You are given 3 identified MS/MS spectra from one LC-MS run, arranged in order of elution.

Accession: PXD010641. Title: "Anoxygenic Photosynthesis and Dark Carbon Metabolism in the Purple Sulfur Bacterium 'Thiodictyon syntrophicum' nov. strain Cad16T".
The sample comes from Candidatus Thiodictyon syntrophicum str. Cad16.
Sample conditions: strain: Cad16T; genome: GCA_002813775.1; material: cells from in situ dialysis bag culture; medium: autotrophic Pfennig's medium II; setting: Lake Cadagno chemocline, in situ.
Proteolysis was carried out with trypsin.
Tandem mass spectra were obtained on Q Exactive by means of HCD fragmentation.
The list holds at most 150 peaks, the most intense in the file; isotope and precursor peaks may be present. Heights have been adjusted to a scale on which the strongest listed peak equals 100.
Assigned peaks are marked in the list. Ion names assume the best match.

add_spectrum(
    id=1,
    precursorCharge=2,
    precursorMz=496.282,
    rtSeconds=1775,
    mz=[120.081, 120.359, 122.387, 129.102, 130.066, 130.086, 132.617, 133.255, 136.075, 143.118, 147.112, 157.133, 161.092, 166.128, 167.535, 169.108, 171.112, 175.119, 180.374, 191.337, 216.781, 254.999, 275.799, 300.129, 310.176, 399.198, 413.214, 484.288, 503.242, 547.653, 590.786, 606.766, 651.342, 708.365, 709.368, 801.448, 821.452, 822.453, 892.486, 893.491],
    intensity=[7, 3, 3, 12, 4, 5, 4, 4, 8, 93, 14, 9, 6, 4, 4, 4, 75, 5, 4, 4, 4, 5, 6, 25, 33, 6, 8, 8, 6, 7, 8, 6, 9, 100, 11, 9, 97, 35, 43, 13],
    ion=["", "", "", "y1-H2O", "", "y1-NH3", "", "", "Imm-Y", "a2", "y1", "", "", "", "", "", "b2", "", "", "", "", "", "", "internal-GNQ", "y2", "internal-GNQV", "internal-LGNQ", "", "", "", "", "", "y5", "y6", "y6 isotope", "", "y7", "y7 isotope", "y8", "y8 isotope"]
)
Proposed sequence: VALGNQVYK
Probability: 99%
Also possible: none

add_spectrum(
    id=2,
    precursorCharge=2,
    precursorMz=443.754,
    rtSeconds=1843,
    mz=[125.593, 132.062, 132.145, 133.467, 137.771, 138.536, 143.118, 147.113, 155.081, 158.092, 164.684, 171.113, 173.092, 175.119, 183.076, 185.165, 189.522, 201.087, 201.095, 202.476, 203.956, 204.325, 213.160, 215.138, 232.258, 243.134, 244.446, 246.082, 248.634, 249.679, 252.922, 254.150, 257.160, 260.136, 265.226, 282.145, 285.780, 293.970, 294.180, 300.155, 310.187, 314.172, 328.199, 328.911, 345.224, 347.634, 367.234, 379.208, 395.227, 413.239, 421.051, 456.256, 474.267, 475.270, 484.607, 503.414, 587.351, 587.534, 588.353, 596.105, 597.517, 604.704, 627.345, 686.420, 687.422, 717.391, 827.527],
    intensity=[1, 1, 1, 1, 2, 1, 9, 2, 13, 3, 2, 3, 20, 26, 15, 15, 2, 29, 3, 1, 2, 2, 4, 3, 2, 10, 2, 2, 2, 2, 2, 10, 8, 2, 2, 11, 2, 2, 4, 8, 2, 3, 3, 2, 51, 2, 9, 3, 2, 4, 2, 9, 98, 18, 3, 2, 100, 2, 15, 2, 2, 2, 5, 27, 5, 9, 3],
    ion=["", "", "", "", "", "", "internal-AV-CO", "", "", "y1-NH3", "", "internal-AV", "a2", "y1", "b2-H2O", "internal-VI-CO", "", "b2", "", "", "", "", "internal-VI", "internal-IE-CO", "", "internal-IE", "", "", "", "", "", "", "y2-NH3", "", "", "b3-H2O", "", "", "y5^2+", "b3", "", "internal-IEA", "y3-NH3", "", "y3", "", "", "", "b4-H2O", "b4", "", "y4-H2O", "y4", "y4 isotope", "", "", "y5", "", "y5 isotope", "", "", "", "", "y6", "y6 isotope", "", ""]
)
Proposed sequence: EAVIEAVR
Probability: 99%
Also possible: none

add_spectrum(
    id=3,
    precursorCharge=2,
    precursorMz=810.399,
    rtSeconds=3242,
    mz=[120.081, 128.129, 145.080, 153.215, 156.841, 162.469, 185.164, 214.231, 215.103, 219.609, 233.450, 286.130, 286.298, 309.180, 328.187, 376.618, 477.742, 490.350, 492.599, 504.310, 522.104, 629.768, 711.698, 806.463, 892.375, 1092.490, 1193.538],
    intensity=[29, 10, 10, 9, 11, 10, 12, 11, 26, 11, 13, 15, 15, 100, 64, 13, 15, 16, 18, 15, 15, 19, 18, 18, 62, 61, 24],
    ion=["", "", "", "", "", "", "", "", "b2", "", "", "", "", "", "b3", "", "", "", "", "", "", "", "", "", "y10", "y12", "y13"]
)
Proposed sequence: DVIVTSLGTGGSGGEDR
Probability: 90%
Also possible: none